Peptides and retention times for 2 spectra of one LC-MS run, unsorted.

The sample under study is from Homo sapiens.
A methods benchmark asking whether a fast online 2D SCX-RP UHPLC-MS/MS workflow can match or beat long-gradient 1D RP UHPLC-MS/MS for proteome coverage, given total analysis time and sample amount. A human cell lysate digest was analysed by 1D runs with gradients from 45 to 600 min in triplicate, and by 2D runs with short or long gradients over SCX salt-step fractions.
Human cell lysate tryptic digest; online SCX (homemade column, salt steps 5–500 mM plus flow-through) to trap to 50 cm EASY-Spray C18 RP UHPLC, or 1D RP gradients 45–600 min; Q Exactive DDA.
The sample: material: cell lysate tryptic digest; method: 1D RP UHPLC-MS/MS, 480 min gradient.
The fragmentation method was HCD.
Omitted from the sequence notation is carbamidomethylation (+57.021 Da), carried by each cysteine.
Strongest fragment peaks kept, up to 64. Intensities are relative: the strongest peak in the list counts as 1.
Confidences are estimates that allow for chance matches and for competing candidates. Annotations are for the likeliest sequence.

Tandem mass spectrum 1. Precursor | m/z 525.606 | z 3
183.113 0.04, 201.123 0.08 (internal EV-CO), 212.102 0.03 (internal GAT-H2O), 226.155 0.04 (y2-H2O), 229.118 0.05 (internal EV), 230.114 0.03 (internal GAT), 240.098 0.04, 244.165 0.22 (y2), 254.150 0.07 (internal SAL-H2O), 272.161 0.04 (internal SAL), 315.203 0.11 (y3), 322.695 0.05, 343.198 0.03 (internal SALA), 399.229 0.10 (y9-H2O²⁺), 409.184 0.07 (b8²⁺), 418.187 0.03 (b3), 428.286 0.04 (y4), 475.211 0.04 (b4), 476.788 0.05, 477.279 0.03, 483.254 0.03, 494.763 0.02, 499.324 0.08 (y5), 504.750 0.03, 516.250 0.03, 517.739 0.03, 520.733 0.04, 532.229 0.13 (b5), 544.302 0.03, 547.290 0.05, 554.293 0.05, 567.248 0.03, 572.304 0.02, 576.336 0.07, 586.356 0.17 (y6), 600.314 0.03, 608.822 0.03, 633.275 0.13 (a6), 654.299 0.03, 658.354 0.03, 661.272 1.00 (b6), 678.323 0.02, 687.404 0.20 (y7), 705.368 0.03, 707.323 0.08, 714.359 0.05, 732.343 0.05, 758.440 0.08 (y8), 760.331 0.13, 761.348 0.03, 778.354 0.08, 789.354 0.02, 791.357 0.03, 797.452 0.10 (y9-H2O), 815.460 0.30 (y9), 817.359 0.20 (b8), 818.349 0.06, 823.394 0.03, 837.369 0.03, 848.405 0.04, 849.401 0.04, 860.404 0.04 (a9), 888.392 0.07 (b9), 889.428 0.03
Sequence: RCTGGEVGATSALAPK
Probability: 99%
RT: 42.0 min

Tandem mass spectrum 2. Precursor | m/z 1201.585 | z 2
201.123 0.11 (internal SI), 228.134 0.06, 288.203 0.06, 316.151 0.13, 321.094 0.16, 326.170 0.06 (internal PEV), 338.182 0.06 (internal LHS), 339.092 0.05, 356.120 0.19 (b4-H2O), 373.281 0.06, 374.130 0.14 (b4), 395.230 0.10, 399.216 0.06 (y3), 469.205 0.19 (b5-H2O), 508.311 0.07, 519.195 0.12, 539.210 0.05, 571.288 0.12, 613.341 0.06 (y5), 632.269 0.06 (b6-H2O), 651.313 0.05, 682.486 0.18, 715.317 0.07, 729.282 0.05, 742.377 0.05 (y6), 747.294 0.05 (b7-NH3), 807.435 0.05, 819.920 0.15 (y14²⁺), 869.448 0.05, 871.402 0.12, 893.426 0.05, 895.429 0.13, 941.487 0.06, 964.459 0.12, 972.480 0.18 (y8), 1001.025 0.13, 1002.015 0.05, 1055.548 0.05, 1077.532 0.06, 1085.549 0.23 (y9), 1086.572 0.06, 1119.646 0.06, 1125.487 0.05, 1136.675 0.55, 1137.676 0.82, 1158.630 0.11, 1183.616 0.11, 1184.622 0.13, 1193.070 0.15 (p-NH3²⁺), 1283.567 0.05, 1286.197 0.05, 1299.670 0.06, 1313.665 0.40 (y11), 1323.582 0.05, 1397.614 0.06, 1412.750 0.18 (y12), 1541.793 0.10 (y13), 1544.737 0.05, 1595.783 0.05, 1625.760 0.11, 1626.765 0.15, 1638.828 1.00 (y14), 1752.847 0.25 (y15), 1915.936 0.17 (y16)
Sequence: DNGSIYNPEVLDITEETLHSR
Probability: 99%
RT: 287.5 min